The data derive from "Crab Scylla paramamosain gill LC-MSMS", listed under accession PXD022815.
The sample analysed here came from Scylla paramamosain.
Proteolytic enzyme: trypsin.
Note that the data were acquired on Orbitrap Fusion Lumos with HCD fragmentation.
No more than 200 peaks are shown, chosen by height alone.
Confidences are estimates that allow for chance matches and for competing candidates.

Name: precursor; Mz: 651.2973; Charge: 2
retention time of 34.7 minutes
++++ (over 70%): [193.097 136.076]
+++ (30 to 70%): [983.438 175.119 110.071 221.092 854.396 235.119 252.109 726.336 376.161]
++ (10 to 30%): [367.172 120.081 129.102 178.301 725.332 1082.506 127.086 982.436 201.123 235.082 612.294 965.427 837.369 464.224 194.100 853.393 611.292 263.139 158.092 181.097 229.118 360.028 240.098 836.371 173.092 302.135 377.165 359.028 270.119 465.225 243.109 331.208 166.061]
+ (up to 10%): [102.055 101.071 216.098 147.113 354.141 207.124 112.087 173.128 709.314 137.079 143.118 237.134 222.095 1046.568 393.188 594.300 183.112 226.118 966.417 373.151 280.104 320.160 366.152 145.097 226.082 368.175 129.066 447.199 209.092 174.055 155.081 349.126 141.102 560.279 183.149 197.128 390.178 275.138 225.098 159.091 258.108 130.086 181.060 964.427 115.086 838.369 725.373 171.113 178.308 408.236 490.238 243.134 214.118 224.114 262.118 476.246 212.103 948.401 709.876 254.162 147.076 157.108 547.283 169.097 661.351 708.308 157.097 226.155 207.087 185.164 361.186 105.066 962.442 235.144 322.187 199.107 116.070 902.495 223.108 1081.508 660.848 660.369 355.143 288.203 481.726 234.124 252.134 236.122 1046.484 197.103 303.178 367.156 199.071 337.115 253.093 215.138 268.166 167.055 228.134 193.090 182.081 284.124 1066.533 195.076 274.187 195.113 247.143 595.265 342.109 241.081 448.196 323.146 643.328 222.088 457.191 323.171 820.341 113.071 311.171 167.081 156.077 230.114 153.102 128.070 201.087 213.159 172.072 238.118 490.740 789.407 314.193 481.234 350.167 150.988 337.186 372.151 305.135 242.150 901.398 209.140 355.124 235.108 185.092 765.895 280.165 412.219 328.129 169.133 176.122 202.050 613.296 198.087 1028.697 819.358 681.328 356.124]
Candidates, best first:
1. GYVEQNFAW(+31.99)R [0.90]
Calculated monoisotopic mass: 1300.5836 Da
Share of listed intensity explained: 32%
Backbone bonds with an ion: 8 of 9
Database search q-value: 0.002
Organism: Scylla paramamosain
Stretches of unproven order: G1-Y2
Matched peaks: [(101.071, "Q immonium"), (102.055, "E immonium"), (112.087, "R-NH3 immonium"), (120.081, "F immonium"), (136.076, "Y immonium"), (137.079, "Y immonium 13C"), (157.108, "y1-H2O"), (158.092, "y1-NH3"), (159.091, "W immonium"), (175.119, "y1"), (176.122, "y1 13C"), (193.097, "a2"), (194.100, "a2 13C"), (221.092, "b2"), (222.095, "b2 13C"), (320.160, "b3"), (354.141, "internal-EQN-H2O"), (355.143, "internal-EQN-H2O 13C"), (372.151, "internal-EQN"), (376.161, "y2-NH3"), (377.165, "y2-NH3 13C"), (390.178, "internal-QNF"), (393.188, "y2"), (447.199, "y3-NH3"), (464.224, "y3"), (465.225, "y3 13C"), (611.292, "y4"), (708.308, "y5-NH3"), (725.332, "y5"), (836.371, "y6-NH3"), (853.393, "y6"), (964.427, "y7-H2O"), (982.436, "y7"), (1081.508, "y8")]